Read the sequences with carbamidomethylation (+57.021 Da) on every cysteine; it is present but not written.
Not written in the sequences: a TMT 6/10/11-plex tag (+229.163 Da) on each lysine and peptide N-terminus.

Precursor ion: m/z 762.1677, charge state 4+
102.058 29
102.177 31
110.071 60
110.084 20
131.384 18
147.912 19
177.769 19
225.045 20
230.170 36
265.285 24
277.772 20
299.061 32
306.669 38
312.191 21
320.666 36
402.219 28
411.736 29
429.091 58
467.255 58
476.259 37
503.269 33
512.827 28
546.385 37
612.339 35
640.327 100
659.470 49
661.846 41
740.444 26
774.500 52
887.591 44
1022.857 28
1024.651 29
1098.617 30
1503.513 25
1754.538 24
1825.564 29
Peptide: GDTHPLTLEEILDETQHLDIGLK (confidence 99%)
Molecular formula: C129[13C]8H223N31[15N]2O44
Calculated mass: 3044.6436 Da
Precursor mass error: -0.6 ppm
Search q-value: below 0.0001
Peak assignments: 110.071 = Imm-H; 230.170 = intact tag; 312.191 = internal-PLT; 320.666 = b4(2+); 402.219 = b2; 467.255 = b7-18(2+); 476.259 = b7(2+); 503.269 = b3; 512.827 = y7(2+); 546.385 = y3; 640.327 = b4; 659.470 = y4; 661.846 = b10(2+); 774.500 = y5; 887.591 = y6; 1024.651 = y7; 1098.617 = y17(2+)

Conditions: Species sampled: Rattus norvegicus. Proteins were subjected to digestion with trypsin. The mass spectrometer was LTQ Orbitrap Elite.